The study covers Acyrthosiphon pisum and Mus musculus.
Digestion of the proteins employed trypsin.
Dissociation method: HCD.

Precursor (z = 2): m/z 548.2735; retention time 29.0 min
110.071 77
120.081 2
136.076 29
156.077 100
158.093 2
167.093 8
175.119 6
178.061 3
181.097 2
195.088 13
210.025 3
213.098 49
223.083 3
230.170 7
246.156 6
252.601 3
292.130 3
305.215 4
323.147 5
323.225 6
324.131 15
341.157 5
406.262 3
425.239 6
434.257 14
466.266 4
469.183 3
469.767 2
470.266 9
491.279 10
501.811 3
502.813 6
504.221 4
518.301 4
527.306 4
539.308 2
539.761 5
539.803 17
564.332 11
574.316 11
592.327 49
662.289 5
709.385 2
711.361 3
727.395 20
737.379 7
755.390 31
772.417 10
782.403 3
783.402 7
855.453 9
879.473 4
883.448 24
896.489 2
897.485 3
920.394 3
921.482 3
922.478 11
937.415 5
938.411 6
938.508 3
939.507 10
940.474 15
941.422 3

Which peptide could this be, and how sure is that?
(tmtpro)-EGTYQGH (confident, 99%)

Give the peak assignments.
110.071: imm H | 136.076: imm Y | 156.077: y1 | 195.088: y2-H2O | 213.098: y2 | 292.130: internal YQ | 305.215: intact tag | 323.147: y3-H2O | 324.131: y3-NH3 | 341.157: y3 | 406.262: a1 | 434.257: b1 | 491.279: b2 | 504.221: y4 | 539.761: precursor-NH3 2+ | 564.332: a3 | 574.316: b3-H2O | 592.327: b3 | 662.289: y6 | 727.395: a4 | 737.379: b4-H2O | 755.390: b4 | 855.453: a5 | 883.448: b5 | 940.474: b6

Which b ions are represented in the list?
b1, b2, b3, b4, b5 and b6.

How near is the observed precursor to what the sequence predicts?
Theoretical m/z = 548.2731, thus error = +0.7 ppm.